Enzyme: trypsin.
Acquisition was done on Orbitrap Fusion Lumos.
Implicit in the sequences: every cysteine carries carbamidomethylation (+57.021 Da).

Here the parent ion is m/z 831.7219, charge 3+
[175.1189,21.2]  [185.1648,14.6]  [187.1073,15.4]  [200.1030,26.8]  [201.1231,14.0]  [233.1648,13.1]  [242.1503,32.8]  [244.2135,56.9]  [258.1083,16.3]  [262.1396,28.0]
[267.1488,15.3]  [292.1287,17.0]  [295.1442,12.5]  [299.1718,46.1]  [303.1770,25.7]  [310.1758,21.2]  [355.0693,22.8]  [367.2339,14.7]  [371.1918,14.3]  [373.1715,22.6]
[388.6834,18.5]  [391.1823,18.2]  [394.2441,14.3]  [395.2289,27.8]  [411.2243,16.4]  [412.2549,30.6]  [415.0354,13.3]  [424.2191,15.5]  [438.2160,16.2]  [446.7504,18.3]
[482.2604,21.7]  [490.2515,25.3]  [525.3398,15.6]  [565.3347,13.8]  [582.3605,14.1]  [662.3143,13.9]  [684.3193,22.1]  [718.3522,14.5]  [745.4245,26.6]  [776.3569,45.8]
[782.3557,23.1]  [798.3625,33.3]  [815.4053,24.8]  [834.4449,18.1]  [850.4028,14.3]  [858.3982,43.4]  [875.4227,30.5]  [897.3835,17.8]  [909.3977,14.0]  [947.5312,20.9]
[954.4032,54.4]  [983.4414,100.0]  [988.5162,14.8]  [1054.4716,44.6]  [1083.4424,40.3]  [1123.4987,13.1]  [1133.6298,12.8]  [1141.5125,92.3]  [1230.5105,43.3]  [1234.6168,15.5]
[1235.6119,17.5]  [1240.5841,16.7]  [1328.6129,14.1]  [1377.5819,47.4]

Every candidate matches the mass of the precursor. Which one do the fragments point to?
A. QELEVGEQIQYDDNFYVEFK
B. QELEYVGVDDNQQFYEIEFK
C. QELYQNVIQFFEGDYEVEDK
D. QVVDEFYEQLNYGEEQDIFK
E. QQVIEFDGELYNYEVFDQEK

Answer: C (QELYQNVIQFFEGDYEVEDK). Matched b and y ions: 2 for A, 2 for B, 15 for C, 1 for D and 0 for E.

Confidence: 0.99
Assigned peaks:
258.1083 b_2
262.1396 y_2
371.1918 b_3
373.1715 y_3-H2O
391.1823 y_3
490.2515 y_4
662.3143 b_5
776.3569 b_6
782.3557 y_6
850.4028 y_14-H2O^2
858.3982 b_7-NH3
875.4227 b_7
897.3835 y_7
954.4032 y_8
988.5162 b_8
1083.4424 y_9
1230.5105 y_10
1377.5819 y_11
Probably mixed in: QAVIIGYFSDASVSAGQNSDATYK [z=3] - b_2 200.1030, b_3 299.1718, y_2 310.1758, y_3 411.2243, b_4 412.2549, y_4 482.2604, b_5 525.3398, b_6 582.3605, y_6 684.3193, b_7 745.4245, y_7 798.3625, y_9 983.4414, y_11 1141.5125, y_12 1240.5841